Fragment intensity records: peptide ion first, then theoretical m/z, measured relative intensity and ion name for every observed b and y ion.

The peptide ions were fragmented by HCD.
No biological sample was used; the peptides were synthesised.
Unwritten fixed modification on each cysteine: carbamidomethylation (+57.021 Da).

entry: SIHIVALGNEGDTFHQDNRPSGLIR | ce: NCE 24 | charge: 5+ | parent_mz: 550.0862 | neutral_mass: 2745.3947
Mass | norm. int. | label
:-: | :-: | :-:
921.4481 | 3 | y16++
905.5203 | 4 | b9+
856.9268 | 8 | y15++
828.4161 | 3 | y14++
791.4774 | 14 | b8+
770.9026 | 7 | y13++
766.0525 | 1 | y21+++
734.4559 | 13 | b7+
733.0297 | 1 | y20+++
720.3787 | 5 | y12++
709.3506 | 6 | y19+++
671.6559 | 87 | y18+++
652.6488 | 40 | y17+++
650.3098 | 3 | b18+++
646.8445 | 15 | y11++
642.3933 | 2 | y6+
621.3719 | 82 | b6+
614.6345 | 50 | y16+++
578.3151 | 9 | y10++
571.6203 | 100 | y15+++
552.6132 | 14 | y14+++
550.3348 | 28 | b5+
545.3406 | 1 | y5+
517.7851 | 5 | b10++
514.2708 | 17 | y13+++
480.5883 | 6 | y12+++
456.7723 | 34 | y8++
453.2638 | 2 | b9++
451.2664 | 16 | b4+
431.5655 | 5 | y11+++
399.7509 | 1 | y7++
396.2423 | 2 | b8++
367.7316 | 4 | b7++
338.1823 | 11 | b3+
321.7003 | 1 | y6++
311.1896 | 4 | b6++
275.6710 | 1 | b5++
201.1234 | 2 | b2+
175.1190 | 2 | y1+

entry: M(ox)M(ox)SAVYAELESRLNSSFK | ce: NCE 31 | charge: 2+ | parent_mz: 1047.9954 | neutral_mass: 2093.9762
Mass | norm. int. | label
:-: | :-: | :-:
1800.9126 | 17 | y16+
1713.8806 | 17 | y15+
1642.8435 | 24 | y14+
1543.7751 | 100 | y13+
1380.7118 | 72 | y12+
1309.6747 | 30 | y11+
1180.6321 | 32 | y10+
1067.5480 | 34 | y9+
938.5054 | 30 | y8+
900.9600 | 16 | y16++
821.9254 | 11 | y14++
772.3912 | 12 | y13++
552.2156 | 31 | b5+
468.2453 | 13 | y4+
453.1472 | 39 | b4+
382.1101 | 19 | b3+
381.2133 | 11 | y3+
295.0781 | 42 | b2+
294.1812 | 14 | y2+
147.1128 | 18 | y1+

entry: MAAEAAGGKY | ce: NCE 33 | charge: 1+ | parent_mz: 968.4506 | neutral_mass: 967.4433
Mass | norm. int. | label
:-: | :-: | :-:
837.4101 | 9 | y9+
787.3767 | 14 | b9+
766.3730 | 29 | y8+
695.3359 | 22 | y7+
659.2817 | 13 | b8+
602.2603 | 11 | b7+
566.2933 | 71 | y6+
545.2388 | 18 | b6+
495.2562 | 85 | y5+
474.2017 | 49 | b5+
424.2191 | 100 | y4+
403.1646 | 59 | b4+
367.1976 | 33 | y3+
310.1761 | 42 | y2+
274.1220 | 71 | b3+
203.0849 | 38 | b2+

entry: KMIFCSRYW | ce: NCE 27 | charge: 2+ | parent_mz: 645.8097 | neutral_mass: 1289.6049
Mass | norm. int. | label
:-: | :-: | :-:
1162.5172 | 73 | y8+
1031.4768 | 100 | y7+
923.4590 | 5 | b7+
918.3927 | 93 | y6+
771.3243 | 36 | y5+
680.3259 | 4 | b5+
611.2936 | 15 | y4+
581.7623 | 2 | y8++
543.7648 | 10 | b8++
524.2616 | 4 | y3+
520.2952 | 5 | b4+
462.2331 | 6 | b7++
373.2268 | 23 | b3+
368.1605 | 5 | y2+
260.1427 | 15 | b2+
205.0972 | 3 | y1+

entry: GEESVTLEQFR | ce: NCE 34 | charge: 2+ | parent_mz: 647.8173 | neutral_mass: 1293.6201
Mass | norm. int. | label
:-: | :-: | :-:
1108.5634 | 12 | y9+
979.5208 | 33 | y8+
892.4887 | 24 | y7+
793.4203 | 100 | y6+
692.3726 | 28 | y5+
579.2885 | 30 | y4+
502.2144 | 1 | b5+
450.2459 | 16 | y3+
403.1460 | 4 | b4+
322.1874 | 8 | y2+
316.1139 | 7 | b3+
187.0713 | 46 | b2+
175.1190 | 10 | y1+

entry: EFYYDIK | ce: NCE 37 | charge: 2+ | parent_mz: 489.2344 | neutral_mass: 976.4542
Mass | norm. int. | label
:-: | :-: | :-:
848.4189 | 2 | y6+
701.3505 | 23 | y5+
538.2871 | 48 | y4+
375.2238 | 38 | y3+
351.1789 | 1 | y5++
277.1183 | 5 | b2+
260.1969 | 100 | y2+
147.1128 | 63 | y1+

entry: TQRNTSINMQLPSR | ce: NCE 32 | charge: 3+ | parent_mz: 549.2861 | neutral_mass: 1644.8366
Mass | norm. int. | label
:-: | :-: | :-:
1287.6473 | 1 | b11+
1174.5634 | 5 | b10+
1146.5936 | 1 | y10+
1046.5048 | 8 | b9+
958.5139 | 6 | y8+
915.4643 | 38 | b8+
845.4298 | 56 | y7+
801.4213 | 35 | b7+
731.3868 | 43 | y6+
708.8724 | 5 | y12++
688.3373 | 61 | b6+
644.3273 | 7 | b11++
600.3464 | 76 | y5+
587.7853 | 1 | b10++
523.7560 | 17 | b9++
500.2576 | 7 | b4+
472.2878 | 81 | y4+
458.2358 | 15 | b8++
423.2185 | 1 | y7++
401.2143 | 4 | b7++
386.2146 | 4 | b3+
366.1971 | 4 | y6++
359.2037 | 100 | y3+
344.6723 | 12 | b6++
301.1562 | 5 | b5++
262.1510 | 4 | y2+
250.6324 | 1 | b4++
236.6475 | 2 | y4++
230.1135 | 5 | b2+
180.1055 | 11 | y3++
175.1190 | 15 | y1+

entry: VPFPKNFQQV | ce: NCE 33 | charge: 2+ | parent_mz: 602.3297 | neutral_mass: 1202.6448
Mass | norm. int. | label
:-: | :-: | :-:
1104.5836 | 9 | y9+
1086.5731 | 3 | b9+
1007.5309 | 28 | y8+
958.5145 | 19 | b8+
860.4625 | 100 | y7+
830.4559 | 7 | b7+
763.4097 | 11 | y6+
683.3875 | 2 | b6+
635.3148 | 3 | y5+
569.3446 | 2 | b5+
552.7955 | 12 | y9++
543.7902 | 3 | b9++
521.2719 | 4 | y4+
504.2691 | 5 | y8++
479.7609 | 3 | b8++
441.2496 | 3 | b4+
430.7349 | 10 | y7++
415.7316 | 1 | b7++
382.2085 | 1 | y6++
374.2034 | 2 | y3+
344.1969 | 14 | b3+
246.1448 | 12 | y2+
197.1284 | 45 | b2+
118.0863 | 5 | y1+